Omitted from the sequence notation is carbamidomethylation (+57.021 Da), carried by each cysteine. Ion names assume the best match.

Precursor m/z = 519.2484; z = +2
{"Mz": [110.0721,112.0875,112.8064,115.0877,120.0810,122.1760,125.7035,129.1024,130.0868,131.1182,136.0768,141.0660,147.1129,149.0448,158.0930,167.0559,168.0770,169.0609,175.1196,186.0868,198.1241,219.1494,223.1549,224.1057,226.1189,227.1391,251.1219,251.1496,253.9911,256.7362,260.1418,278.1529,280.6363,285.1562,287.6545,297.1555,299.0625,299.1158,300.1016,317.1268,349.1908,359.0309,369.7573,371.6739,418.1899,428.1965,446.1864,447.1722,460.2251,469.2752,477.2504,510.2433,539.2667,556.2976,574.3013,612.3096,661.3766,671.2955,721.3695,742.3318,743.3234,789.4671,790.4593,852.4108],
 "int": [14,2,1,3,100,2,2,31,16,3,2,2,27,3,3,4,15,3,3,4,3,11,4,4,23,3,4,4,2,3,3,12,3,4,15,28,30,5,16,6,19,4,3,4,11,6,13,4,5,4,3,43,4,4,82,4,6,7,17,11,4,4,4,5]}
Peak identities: 120.08: imm F, 129.10: y1-H2O, 130.09: y1-NH3, 147.11: y1, 158.09: a2, 168.08: b2-H2O, 169.06: b2-NH3, 186.09: b2, 198.12: PQ-CO internal, 226.12: PQ internal, 260.14: y2-H2O, 278.15: y2, 287.65: y5++, 297.16: PQA internal, 299.12: b3-H2O, 300.10: b3-NH3, 317.13: b3, 349.19: y3, 428.20: PQAM internal, 446.19: b4-H2O, 447.17: b4-NH3, 460.23: y4-NH3, 477.25: y4, 510.24: precursor-H2O++, 574.30: y5, 671.30: b6-H2O, 721.37: y6, 742.33: b7-H2O, 743.32: b7-NH3, 852.41: y7
Possible sequences:
- QGMFPQAMK, probability 99%
Mods: none | Formula: C45H72N12O12S2 | Calculated monoisotopic mass: 1036.4834 Da | Precursor mass error: -1.1 ppm | From protein: Histone-lysine N-methyltransferase SMYD3 (SMYD3, Q9H7B4) | Protein positions: 383-391 | Organism: Homo sapiens | Measured neutral mass: 1036.482 Da

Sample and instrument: Source organism: Homo sapiens. How were the ions fragmented? By HCD.